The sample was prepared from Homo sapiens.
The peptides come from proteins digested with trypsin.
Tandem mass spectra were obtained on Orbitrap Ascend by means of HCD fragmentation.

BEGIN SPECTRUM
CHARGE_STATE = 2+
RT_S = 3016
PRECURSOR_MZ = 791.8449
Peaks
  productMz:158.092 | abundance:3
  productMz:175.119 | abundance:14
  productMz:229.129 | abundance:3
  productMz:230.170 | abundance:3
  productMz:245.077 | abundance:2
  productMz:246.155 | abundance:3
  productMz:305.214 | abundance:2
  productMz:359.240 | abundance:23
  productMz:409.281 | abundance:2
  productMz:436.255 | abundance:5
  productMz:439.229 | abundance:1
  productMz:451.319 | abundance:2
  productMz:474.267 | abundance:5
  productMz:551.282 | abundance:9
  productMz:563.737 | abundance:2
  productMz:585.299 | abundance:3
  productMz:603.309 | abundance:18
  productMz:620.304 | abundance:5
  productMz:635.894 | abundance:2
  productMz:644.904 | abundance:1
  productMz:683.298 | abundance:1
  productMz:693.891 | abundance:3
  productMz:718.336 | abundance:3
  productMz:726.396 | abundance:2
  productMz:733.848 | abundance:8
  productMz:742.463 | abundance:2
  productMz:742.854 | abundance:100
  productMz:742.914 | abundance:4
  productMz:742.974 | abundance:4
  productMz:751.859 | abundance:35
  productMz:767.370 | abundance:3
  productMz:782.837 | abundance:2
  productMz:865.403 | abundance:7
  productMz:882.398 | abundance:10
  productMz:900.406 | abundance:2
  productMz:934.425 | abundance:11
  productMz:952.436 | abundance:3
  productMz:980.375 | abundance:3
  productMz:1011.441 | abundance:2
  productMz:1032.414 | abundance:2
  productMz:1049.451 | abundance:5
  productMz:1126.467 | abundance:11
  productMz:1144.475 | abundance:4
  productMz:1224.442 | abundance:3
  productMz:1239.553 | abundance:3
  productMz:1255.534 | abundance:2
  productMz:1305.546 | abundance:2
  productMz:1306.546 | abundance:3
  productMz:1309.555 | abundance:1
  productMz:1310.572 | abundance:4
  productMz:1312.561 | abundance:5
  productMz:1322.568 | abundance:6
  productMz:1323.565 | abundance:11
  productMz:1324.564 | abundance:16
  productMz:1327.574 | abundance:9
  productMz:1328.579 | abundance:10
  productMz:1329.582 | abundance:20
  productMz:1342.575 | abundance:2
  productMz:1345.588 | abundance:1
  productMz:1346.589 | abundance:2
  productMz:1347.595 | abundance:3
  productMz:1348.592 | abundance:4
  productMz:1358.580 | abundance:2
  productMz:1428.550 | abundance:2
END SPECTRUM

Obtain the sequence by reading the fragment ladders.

Precursor (2+) at m/z 791.8449: neutral mass 1581.675 Da.

y ions: C-terminus first, starting mass water plus a proton (19.018):
y1 175.119: +156.101 = R
y2 246.155: +71.036 = A
y3 359.240: +113.085 = L/I
y4 474.267: +115.027 = D
y5 603.309: +129.042 = E
y6 718.336: +115.027 = D
y7 865.403: +147.067 = F
From the last y ion to the whole peptide (MH+): 717.28 = a stretch of undetermined residues

b series, reading in from the N-terminus, initial value a proton (1.007):
b1 436.255: +435.248 = M with the terminal +304.21
b2 551.282: +115.027 = D
b ion 980.375: +429.093 = a stretch of undetermined residues
b ion 1224.442: +244.067 = a gap that could be D + E
The whole peptide (MH+ - H2O) lies 340.23 above the last b ion, matching a stretch of undetermined residues

The complement of y 865.403 lies 167.00 from b 551.282: S(+79.97)

Peptide match (+304.21)-MDS(+79.97)FDEDLAR; calc. mass 1581.671 Da. The masses do not tell L from I, so that choice is not read from the ladders.

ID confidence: near certain
Ions assigned: {"175.119": "y1", "246.155": "y2", "359.240": "y3", "474.267": "y4", "603.309": "y5", "718.336": "y6", "865.403": "y7", "436.255": "b1", "551.282": "b2", "980.375": "b5", "1224.442": "b7", "158.092": "y1-NH3", "229.129": "y2-NH3", "585.299": "y5-H2O", "934.425": "y8-H3PO4", "1049.451": "y9-H3PO4", "620.304": "b3-H3PO4", "767.370": "b4-H3PO4", "882.398": "b5-H3PO4", "1011.441": "b6-H3PO4", "1126.467": "b7-H3PO4", "1239.553": "b8-H3PO4", "742.854": "precursor-H3PO4++", "782.837": "precursor-H2O++", "245.077": "internal-DE", "305.214": "cleaved tag"}